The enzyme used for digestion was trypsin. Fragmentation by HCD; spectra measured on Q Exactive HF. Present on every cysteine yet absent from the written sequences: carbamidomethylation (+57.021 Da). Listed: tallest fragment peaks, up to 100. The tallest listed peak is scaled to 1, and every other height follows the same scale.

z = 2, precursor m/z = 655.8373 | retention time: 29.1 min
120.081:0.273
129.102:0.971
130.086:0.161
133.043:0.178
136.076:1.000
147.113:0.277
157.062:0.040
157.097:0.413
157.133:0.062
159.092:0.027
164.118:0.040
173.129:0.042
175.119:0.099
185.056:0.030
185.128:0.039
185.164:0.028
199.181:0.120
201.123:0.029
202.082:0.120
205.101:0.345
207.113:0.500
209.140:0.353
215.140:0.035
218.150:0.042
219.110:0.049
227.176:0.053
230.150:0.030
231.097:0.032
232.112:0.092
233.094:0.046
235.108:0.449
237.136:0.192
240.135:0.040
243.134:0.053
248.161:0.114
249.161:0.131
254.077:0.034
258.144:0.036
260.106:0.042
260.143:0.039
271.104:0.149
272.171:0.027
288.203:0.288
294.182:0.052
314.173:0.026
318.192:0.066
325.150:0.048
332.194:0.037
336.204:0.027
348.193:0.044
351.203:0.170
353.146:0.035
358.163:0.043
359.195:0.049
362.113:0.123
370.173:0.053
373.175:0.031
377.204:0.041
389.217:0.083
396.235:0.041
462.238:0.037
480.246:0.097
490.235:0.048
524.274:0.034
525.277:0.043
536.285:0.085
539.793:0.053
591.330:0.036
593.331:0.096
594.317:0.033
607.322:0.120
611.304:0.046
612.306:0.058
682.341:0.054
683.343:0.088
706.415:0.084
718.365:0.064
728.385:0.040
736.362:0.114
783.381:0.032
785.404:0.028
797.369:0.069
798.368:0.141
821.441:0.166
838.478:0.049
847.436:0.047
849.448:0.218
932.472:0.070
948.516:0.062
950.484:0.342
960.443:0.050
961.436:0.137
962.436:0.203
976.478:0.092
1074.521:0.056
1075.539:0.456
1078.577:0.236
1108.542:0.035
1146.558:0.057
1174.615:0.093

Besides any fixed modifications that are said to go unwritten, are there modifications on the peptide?
Negative.

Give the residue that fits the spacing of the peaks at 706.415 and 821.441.
Delta = 115.026; match: aspartate (D) (residue mass 115.027).

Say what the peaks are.
147.113 -> y_1 +K | 294.182 -> y_2 +F | 351.203 -> y_3 +G | 480.246 -> y_4 +E | 593.331 -> y_5 +L | 706.415 -> y_6 +I | 821.441 -> y_7 +D | 950.484 -> y_8 +E | 1078.577 -> y_9 +K | 539.793 -> y_9(2+) | 233.094 -> b_2 +TM | 490.235 -> b_4 +KE | 129.102 -> y_1-18 | 130.086 -> y_1-17 | 462.238 -> y_4-18 | 932.472 -> y_8-18 | 1146.558 -> b_10-18 | 205.101 -> a_2 | 358.163 -> internal EDI | 373.175 -> internal KED | 120.081 -> F immonium

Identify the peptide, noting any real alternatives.
TMKEDILEGFK (confidence 99%)
Probable second peptide in the scan: YALYDASFETK (2+), giving 235.108 -> b_2 | 248.161 -> y_2 | 348.193 -> b_3 | 377.204 -> y_3 | 524.274 -> y_4 | 611.304 -> y_5 | 682.341 -> y_6 | 797.369 -> y_7